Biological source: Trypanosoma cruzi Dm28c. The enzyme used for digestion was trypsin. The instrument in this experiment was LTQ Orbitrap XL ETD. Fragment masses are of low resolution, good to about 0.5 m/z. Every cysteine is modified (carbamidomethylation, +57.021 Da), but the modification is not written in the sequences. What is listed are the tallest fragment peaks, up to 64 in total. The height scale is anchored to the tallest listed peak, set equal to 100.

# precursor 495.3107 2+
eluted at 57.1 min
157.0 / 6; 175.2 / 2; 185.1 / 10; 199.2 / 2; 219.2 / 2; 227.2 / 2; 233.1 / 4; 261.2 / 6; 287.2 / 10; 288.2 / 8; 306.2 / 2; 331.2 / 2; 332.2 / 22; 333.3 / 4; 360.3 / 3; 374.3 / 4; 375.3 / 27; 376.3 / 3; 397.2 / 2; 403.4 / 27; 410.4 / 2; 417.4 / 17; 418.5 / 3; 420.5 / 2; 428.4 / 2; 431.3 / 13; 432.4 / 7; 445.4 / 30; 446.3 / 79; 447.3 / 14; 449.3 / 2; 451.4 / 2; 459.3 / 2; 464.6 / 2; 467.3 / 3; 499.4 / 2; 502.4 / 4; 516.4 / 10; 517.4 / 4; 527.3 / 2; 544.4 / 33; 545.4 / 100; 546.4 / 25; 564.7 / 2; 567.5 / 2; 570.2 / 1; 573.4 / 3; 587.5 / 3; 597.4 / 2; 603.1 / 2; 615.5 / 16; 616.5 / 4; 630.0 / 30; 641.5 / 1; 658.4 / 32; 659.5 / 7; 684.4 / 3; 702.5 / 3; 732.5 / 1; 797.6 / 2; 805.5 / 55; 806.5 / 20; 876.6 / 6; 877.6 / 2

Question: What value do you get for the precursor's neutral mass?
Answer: By the relation M = (m/z − 1.00728) × 2, M is 988.607 Da.

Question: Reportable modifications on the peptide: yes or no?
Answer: No modification to report.

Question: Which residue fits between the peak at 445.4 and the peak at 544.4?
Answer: The residue mass of valine (V) is 99.1, which matches the gap of 99.0.

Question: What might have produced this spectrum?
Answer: IAFLVASIR
Probability: 99%

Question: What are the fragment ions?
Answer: 175.2 (y1 +R), 375.3 (y3 +SI), 446.3 (y4 +A), 545.4 (y5 +V), 658.4 (y6 +L), 805.5 (y7 +F), 403.4 (y7++), 876.6 (y8 +A), 185.1 (b2 +IA), 332.2 (b3 +F), 445.4 (b4 +L), 544.4 (b5 +V), 615.5 (b6 +A), 702.5 (b7 +S), 684.4 (b7-H2O), 797.6 (b8-H2O), 417.4 (a4), 516.4 (a5), 587.5 (a6), 376.3 (y3 M+1), 447.3 (y4 M+1), 546.4 (y5 M+1), 616.5 (b6 M+1), 659.5 (y6 M+1), 806.5 (y7 M+1), 877.6 (y8 M+1)

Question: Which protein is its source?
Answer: 60S ribosomal protein L5 (TCDM_07951, V5BHY0), residues 261 to 269.

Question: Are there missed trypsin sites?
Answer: None.

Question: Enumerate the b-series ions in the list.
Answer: b2, b3, b4, b5, b6 and b7.

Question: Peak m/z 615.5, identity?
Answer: m/z 615.5 is due to b6, that is, the first 6 residues (IAFLVA), charge 1+.